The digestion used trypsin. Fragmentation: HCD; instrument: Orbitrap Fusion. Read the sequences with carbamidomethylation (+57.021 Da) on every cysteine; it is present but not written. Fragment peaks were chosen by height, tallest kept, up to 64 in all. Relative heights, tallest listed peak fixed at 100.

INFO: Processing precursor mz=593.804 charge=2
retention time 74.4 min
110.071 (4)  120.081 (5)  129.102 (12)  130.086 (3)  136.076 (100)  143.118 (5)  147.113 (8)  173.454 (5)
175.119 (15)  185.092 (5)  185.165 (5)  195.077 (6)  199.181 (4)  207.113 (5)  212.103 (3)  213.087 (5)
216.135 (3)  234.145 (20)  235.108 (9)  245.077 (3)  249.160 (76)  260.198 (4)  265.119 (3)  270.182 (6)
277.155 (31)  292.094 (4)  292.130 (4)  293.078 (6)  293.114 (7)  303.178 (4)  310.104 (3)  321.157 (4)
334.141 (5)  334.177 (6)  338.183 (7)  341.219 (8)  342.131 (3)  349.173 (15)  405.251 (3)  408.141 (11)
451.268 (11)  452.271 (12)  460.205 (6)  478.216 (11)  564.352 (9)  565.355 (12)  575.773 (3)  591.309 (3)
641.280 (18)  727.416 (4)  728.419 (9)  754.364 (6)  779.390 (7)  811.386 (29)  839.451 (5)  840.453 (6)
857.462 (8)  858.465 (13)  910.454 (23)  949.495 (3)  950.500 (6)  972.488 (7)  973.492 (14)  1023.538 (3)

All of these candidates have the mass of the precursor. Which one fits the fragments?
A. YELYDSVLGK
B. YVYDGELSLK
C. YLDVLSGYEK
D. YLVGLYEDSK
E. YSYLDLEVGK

D.

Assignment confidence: 99%
What each peak is: 136.076 -> Y immonium | 249.160 -> a2+ | 277.155 -> b2+ | 811.386 -> y7+ | 910.454 -> y8+ | 234.145 -> y2+ | 641.280 -> y5+ | 349.173 -> y3+ | 129.102 -> y1-H2O+ | 478.216 -> y4+ | 408.141 -> internal YED | 147.113 -> y1+ | 293.114 -> internal YE | 270.182 -> internal LVG | 460.205 -> y4-H2O+ | 334.177 -> internal GLY | 754.364 -> y6+ | 130.086 -> y1-NH3+ | 216.135 -> y2-H2O+ | 265.119 -> internal YE-CO | 245.077 -> internal ED | 1023.538 -> y9+